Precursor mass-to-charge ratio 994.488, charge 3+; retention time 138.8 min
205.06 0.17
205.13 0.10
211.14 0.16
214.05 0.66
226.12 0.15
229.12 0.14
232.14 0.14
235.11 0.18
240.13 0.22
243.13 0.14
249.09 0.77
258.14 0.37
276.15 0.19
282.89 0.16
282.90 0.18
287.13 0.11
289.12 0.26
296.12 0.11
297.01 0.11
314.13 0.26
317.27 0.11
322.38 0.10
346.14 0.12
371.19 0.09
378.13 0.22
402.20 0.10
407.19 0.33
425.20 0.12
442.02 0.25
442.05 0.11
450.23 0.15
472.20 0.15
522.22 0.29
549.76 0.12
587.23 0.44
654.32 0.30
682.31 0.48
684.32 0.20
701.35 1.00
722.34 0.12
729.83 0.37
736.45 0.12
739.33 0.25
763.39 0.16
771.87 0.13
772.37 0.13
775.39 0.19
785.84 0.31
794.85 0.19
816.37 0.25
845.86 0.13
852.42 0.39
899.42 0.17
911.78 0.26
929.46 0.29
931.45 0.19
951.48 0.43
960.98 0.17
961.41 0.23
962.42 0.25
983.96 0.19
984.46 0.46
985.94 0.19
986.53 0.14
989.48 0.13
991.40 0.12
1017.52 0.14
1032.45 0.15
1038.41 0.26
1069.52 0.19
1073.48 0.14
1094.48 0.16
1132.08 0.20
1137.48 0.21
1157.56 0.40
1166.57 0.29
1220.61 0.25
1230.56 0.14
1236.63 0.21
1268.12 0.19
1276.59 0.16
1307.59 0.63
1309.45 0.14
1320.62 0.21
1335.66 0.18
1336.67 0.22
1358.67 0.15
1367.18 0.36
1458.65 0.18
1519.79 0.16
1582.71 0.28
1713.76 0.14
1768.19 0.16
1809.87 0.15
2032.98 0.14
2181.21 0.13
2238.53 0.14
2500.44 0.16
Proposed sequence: TM[Oxidation]PTDSADLLLEAQAATGHIIDPTNNQK
Reliability: probable
Mods: oxidation on M2
Cleavages seen: 9 of 27
Source protein: Desmoplakin b (LOC115591463, A0A671W225)
Location: 2744-2771
Species: Sparus aurata
Peak identities: y6 = 701.35; b2 = 249.09; y2-NH3 = 258.14; y26²⁺ = 1367.18; y8 = 929.46; y26³⁺ = 911.78; y7 = 816.37; y11 = 1236.63; y12-NH3 = 1320.62; y6-NH3 = 684.32; y24²⁺ = 1268.12; y18²⁺ = 960.98; y26-NH3²⁺ = 1358.67; y19²⁺ = 1017.52; b3 = 346.14

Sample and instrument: The specimen is from Sparus aurata. Experimental condition: material: skin mucus; treatment: hypoxia. The proteins were cleaved with trypsin. Acquisition was done on Q Exactive.